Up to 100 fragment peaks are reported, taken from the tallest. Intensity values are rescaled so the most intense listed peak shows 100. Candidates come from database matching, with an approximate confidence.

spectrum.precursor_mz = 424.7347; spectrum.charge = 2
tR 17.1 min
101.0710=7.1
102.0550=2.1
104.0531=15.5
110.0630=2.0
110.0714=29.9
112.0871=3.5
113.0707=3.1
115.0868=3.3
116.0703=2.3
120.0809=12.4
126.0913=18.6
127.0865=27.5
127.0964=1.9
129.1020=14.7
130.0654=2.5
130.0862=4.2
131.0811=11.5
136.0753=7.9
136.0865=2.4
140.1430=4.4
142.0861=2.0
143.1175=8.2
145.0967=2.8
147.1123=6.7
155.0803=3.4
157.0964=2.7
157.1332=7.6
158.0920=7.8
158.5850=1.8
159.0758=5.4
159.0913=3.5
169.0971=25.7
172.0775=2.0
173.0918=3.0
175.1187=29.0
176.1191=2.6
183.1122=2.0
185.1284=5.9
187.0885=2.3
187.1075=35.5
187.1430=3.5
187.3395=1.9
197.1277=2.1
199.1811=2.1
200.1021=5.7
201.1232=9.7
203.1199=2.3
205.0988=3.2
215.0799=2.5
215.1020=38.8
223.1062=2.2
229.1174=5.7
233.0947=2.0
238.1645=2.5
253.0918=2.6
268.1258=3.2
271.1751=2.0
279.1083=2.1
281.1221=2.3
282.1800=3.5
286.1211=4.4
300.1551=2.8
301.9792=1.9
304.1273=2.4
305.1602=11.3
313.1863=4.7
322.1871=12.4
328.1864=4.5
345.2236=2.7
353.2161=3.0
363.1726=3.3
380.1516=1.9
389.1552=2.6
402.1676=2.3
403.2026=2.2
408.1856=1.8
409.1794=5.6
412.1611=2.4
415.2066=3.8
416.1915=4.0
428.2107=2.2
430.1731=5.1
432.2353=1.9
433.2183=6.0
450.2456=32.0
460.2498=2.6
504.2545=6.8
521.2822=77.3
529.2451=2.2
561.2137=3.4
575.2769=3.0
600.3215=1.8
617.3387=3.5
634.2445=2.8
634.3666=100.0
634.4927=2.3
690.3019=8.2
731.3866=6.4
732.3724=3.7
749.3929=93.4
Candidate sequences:
1. VDLAQFR | very high
Modified residues: none; Formula: C38H61N11O11; Cleavages seen: 6 of 6; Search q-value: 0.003; Source protein: ATP synthase subunit alpha (atpA, Q9K4D5); Organism: Streptomyces coelicolor; Observed mass: 847.455 Da; Stretches of unproven order: none
Assignments: y1 175.1187; y2 322.1871; y3 450.2456; y4 521.2822; y5 634.3666; y6 749.3929; b2 215.1020; b3 328.1864; y1-17 158.0920; y2-17 305.1602; y3-18 432.2353; y3-17 433.2183; y4-17 504.2545; y5-17 617.3387; y6-18 731.3866; y6-17 732.3724; a2 187.1075; internal LA-28 157.1332; internal LA 185.1284; internal AQ 200.1021; internal DL-28 201.1232; internal DL 229.1174; internal DLA 300.1551; internal LAQ 313.1863; internal DLAQ 428.2107; immonium Q 101.0710; immonium R-17 112.0871; immonium F 120.0809

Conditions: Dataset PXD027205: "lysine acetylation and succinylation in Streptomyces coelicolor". Species of origin: Streptomyces coelicolor. Sample conditions: strain: M145; material: mycelium cells; medium: TSB with 50 mM glucose; time: log phase, 2 days. Protease for the digest: trypsin. Instrument = Q Exactive HF-X; fragmentation = HCD.